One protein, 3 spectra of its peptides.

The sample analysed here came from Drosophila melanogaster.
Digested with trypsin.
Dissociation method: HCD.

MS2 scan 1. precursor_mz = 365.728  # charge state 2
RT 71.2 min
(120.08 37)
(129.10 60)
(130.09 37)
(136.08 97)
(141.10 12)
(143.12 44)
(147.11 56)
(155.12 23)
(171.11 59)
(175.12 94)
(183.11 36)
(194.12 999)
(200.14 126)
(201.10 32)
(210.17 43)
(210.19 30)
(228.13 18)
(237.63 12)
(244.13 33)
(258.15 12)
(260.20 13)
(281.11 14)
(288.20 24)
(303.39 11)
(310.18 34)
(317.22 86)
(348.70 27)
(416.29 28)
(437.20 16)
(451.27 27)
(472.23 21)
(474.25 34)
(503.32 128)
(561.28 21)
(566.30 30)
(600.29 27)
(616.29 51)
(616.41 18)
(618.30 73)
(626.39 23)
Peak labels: {"147.11": "y1+ +K", "260.20": "y2+ +L", "317.22": "y3+ +G", "416.29": "y4+ +V", "503.32": "y5+ +S", "616.41": "y6+ +L", "228.13": "b2+ +NL", "129.10": "y1-H2O+", "130.09": "y1-NH3+", "200.14": "a2+"}
Call: NLSVGLK (near certain)

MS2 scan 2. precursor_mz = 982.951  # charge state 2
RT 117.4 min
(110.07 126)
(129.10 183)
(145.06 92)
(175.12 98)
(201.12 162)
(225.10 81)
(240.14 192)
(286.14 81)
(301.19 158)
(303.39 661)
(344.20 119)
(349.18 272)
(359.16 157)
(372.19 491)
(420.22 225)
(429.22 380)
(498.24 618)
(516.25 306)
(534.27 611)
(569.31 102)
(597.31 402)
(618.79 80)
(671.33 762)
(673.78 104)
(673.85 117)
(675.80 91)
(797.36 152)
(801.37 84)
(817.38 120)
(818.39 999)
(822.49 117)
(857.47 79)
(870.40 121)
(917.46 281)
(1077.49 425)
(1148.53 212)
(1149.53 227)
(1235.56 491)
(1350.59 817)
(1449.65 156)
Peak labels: {"175.12": "y1+ +R", "349.18": "y3+ +SS", "420.22": "y4+ +A", "534.27": "y5+ +N", "671.33": "y6+ +H", "818.39": "y7+ +F", "917.46": "y8+ +V", "1077.49": "y9+ +C[+57.0215]", "1148.53": "y10+ +A", "1235.56": "y11+ +S", "1350.59": "y12+ +D", "675.80": "y12++", "1449.65": "y13+ +V", "797.36": "y15++ +GS", "372.19": "b3+ +[-17.0265]-QFL", "429.22": "b4+ +G", "516.25": "b5+ +S", "817.38": "b8+ +VDS", "801.37": "y7-NH3+", "498.24": "b5-H2O+", "597.31": "b6-H2O+", "870.40": "b9-H2O+", "344.20": "a3+", "145.06": "internal GS", "359.16": "internal GSVD", "110.07": "H immonium", "1149.53": "y10+ 13C"}
Call: [-17.0265]-QFLGSVDSAC[+57.0215]VFHNASSR (near certain)

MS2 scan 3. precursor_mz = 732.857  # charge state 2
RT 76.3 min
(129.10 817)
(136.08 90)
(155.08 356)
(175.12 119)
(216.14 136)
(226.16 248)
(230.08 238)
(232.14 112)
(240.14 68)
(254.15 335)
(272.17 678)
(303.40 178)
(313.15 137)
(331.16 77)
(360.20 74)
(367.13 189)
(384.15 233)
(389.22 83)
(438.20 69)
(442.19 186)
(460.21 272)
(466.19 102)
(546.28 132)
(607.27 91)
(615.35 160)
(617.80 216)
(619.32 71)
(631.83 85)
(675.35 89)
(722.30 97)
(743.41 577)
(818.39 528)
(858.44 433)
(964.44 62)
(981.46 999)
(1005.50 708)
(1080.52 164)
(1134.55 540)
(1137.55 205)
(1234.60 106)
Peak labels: {"175.12": "y1+ +R", "272.17": "y2+ +P", "615.35": "y5+ +TLE", "743.41": "y7+ +GA", "858.44": "y8+ +D", "1005.50": "y9+ +F", "1134.55": "y10+ +E", "631.83": "y11++ +K", "675.35": "y12++ +S", "331.16": "b3+ +DSK", "460.21": "b4+ +E", "607.27": "b5+ +F", "722.30": "b6+ +D", "313.15": "b3-H2O+", "442.19": "b4-H2O+", "216.14": "internal SK"}
Call: DSKEFDGATLEPR (near certain)
Probable co-eluting peptide: DNPGVYSGQWQGR/2 at m/z 732.34, with b2+ 230.08, y2+ 232.14, y3+ 360.20, b4+ 384.15, y4+ 546.28, y7+ 818.39, y8+ 981.46, y9+ 1080.52, y10+ 1137.55, y11+ 1234.60

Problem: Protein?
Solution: Delta-1-pyrroline-5-carboxylate synthase (P5CS, Q9VNW6).

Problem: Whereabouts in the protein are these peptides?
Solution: DSKEFDGATLEPR (131-143), NLSVGLK (421-427), QFLGSVDSACVFHNASSR (695-712).

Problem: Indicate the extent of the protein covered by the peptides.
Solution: The covered part amounts to 38 of 776 residues (5%).